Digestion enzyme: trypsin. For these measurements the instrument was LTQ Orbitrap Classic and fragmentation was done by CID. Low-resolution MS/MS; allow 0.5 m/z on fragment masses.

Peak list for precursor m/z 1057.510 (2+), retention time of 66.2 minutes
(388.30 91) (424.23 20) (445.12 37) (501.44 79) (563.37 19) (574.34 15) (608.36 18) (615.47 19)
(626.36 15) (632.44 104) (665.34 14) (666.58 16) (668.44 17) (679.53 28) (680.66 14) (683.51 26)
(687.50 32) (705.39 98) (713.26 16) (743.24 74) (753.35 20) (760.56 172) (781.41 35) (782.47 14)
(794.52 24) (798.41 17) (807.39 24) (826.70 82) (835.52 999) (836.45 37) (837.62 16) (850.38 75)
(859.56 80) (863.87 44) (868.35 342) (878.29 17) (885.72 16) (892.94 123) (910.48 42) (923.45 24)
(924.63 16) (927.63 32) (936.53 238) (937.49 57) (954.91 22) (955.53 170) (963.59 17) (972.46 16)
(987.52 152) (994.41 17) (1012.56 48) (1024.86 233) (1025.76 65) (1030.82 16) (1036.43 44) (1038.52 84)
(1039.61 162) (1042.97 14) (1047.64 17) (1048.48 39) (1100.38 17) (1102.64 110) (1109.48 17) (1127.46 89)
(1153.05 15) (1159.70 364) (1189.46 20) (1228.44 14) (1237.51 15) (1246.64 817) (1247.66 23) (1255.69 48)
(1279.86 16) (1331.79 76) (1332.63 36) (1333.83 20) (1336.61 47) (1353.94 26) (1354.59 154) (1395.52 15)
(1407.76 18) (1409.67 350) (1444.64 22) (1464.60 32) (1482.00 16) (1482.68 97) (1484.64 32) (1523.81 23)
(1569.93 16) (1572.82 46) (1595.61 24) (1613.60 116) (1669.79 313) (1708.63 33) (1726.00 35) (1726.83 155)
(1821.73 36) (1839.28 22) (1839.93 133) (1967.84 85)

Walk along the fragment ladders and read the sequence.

At charge 2+, a precursor m/z of 1057.510 gives a neutral mass of 2113.005 Da.

y ions, from the C-terminus, starting at water plus a proton (19.018):
y? 388.30: +369.28 = a gap, left open
y? 501.44: +113.14 = L/I
y? 632.44: +131.00 = M
y? 760.56: +128.12 = K/Q
y? 859.56: +99.00 = V
y? 987.52: +127.96 = K/Q
y? 1102.64: +115.12 = D
y? 1159.70: +57.06 = G
y? 1246.64: +86.94 = S
y? 1409.67: +163.03 = Y
y? 1572.82: +163.15 = Y
y? 1669.79: +96.97 = P
Taking the last y ion from MH+ leaves 444.22 = a gap, left open

Reading from the N-terminal end, the b series starts at a proton (1.007):
b? 445.12: +444.11 = a gap, left open
b? 705.39: +260.27 = possibly E + M, or F + L/I, or L/I + M(+15.99), or P + Y
b? 868.35: +162.96 = Y
b? 955.53: +87.18 = S
b? 1012.56: +57.03 = G
b? 1127.46: +114.90 = D
b? 1255.69: +128.23 = K/Q
b? 1354.59: +98.90 = V
b? 1482.68: +128.09 = K/Q
b? 1613.60: +130.92 = M
b? 1726.83: +113.23 = L/I
b? 1839.93: +113.10 = L/I
b? 1967.84: +127.91 = K/Q
Subtract the last b ion from the whole peptide (MH+, less water): 128.16 = K/Q

That gives <gap 444.11>PYYSGD(K/Q)V(K/Q)MLL(K/Q)(K/Q); these steps do not settle the rest. Leu and Ile weigh the same, so both are written L.

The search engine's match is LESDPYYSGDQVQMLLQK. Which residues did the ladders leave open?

444.11: LESD, 444.186 by calculation
Peptide mass: 2113.004 Da (calculated).

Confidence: 99%
Fragment ions: 388.30 = y3, 445.12 = b4, 501.44 = y4, 632.44 = y5, 705.39 = b6, 760.56 = y6, 826.70 = y14-H2O(2+), 835.52 = y14(2+), 850.38 = b7-H2O, 859.56 = y7, 868.35 = b7, 892.94 = y15(2+), 936.53 = y16(2+), 955.53 = b8, 987.52 = y8, 994.41 = b9-H2O, 1012.56 = b9, 1048.48 = prec-H2O(2+), 1102.64 = y9, 1109.48 = b10-H2O, 1127.46 = b10, 1159.70 = y10, 1237.51 = b11-H2O, 1246.64 = y11, 1247.66 = y11+i, 1255.69 = b11, 1336.61 = b12-H2O, 1354.59 = b12, 1409.67 = y12, 1464.60 = b13-H2O, 1482.68 = b13, 1572.82 = y13, 1595.61 = b14-H2O, 1613.60 = b14, 1669.79 = y14, 1726.83 = b15, 1821.73 = b16-H2O, 1839.93 = b16, 1967.84 = b17